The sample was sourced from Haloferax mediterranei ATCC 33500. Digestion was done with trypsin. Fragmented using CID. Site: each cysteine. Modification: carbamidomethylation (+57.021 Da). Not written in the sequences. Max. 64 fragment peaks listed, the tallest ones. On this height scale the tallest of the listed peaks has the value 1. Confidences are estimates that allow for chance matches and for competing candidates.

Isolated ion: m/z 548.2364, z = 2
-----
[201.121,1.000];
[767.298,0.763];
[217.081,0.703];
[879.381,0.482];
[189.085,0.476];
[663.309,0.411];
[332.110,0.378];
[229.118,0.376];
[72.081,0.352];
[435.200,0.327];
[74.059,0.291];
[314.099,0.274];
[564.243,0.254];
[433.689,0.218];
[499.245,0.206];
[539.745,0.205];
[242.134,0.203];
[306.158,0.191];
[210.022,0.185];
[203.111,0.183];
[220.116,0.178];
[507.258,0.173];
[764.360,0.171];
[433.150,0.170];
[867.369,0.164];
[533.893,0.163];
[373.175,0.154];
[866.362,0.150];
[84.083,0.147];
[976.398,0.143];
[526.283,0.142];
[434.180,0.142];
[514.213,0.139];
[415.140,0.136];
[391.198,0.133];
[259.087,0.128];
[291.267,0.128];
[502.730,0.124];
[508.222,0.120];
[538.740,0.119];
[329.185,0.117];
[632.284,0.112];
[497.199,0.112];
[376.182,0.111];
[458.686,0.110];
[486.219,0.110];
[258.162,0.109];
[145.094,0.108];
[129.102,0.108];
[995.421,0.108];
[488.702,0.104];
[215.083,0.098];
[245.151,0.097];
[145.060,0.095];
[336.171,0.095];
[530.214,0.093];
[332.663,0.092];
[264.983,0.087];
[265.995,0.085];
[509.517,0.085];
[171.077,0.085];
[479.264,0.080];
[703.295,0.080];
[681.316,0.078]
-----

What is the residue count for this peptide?
9 amino acid residues.

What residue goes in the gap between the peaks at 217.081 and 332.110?
Difference 115.029, in line with aspartate (D) (residue mass 115.027).

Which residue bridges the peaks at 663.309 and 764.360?
Subtraction gives 101.051, which matches the residue mass of threonine (T) (101.048).

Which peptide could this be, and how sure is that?
1) TDDTVEEMR (confidence 0.99)

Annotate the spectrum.
y2+: 306.158
y3+: 435.200
y4+: 564.243
y5+: 663.309
y6+: 764.360
y7+: 879.381
b2+: 217.081
b3+: 332.110
b4+: 433.150
y8-H2O+: 976.398
y8-H2O++: 488.702
b3-H2O+: 314.099
b4-H2O+: 415.140
b5-H2O+: 514.213
a1+: 74.059
a2+: 189.085
Imm-V: 72.081

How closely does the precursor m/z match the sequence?
Calculated m/z: 548.2348; error: +3.0 ppm.

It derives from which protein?
Aminotransferase (avtA, I3R379), residues 287 to 295.

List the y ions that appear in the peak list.
y2, y3, y4, y5, y6 and y7.

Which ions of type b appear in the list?
b2, b3 and b4.